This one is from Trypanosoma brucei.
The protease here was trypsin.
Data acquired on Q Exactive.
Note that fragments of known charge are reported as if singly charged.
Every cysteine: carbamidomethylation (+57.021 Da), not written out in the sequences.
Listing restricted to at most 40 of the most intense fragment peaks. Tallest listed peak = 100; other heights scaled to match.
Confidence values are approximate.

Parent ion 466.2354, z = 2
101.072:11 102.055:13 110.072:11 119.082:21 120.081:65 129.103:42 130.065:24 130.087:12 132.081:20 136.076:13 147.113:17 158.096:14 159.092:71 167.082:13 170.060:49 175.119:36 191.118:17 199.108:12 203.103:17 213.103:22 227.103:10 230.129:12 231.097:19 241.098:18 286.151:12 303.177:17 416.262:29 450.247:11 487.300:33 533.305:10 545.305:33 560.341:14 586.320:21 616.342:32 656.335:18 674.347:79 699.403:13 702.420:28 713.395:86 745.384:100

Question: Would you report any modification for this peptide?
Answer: Modifications to report: none.

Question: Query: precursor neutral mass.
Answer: From (m/z − 1.00728) × 2 we get 930.456 Da.

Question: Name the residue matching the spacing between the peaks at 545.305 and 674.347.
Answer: Gap 129.042: glutamate (E), residue mass 129.043.

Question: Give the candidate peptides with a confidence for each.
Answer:
- WAEELQR: firm, 99%

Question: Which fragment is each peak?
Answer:
| m/z | ion |
|---|---|
| 745.38 | y6 |
| 674.35 | y5 |
| 159.09 | imm W |
| 175.12 | y1 |
| 545.31 | y4 |
| 416.26 | y3 |
| 656.34 | y5-H2O |
| 303.18 | y2 |
| 102.06 | imm E |
| 230.13 | a2 |
| 286.15 | y2-NH3 |
| 101.07 | imm Q |

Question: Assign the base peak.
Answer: At m/z 745.384 the ion is y6, which denotes the last 6 residues (AEELQR), charge 1+.